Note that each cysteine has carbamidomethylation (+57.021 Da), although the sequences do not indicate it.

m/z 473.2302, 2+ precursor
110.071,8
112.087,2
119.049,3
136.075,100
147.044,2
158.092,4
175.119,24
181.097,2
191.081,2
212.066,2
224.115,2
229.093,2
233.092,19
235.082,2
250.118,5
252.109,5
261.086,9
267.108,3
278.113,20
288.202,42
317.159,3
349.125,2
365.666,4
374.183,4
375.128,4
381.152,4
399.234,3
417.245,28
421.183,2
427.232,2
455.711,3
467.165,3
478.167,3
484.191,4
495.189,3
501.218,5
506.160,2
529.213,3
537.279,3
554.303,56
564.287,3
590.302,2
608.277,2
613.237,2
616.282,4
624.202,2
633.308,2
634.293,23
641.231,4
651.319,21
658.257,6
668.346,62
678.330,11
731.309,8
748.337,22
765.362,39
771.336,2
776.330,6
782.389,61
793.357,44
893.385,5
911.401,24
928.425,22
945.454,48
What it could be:
1) YNNHEIR: 99%
PTMs: none
Formula: C40H60N14O13
Calculated mass: 944.4464 Da
Backbone bonds with an ion: 6 of 6
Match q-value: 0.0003
Residues the ladder does not order: none
Assignments: imm. H (110.071), imm. R-NH3 (112.087), imm. Y (136.075), y1-NH3 (158.092), y1 (175.119), NH-CO internal (224.115), NN internal (229.093), a2 (250.118), NH internal (252.109), b2-NH3 (261.086), HE internal (267.108), b2 (278.113), y2 (288.202), b3-NH3 (375.128), NHE internal (381.152), y3-H2O (399.234), y3 (417.245), a4 (501.218), b4 (529.213), y4-NH3 (537.279), y4 (554.303), b5-NH3 (641.231), y5-NH3 (651.319), b5 (658.257), y5 (668.346), y6-NH3 (765.362), b6 (771.336), y6 (782.389), precursor (945.454)

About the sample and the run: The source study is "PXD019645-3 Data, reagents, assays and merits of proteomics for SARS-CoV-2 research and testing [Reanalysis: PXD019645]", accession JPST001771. Recorded for this sample: material: cells. Enzyme used for proteolysis: trypsin. Mass spectrometer used: Orbitrap Fusion Lumos.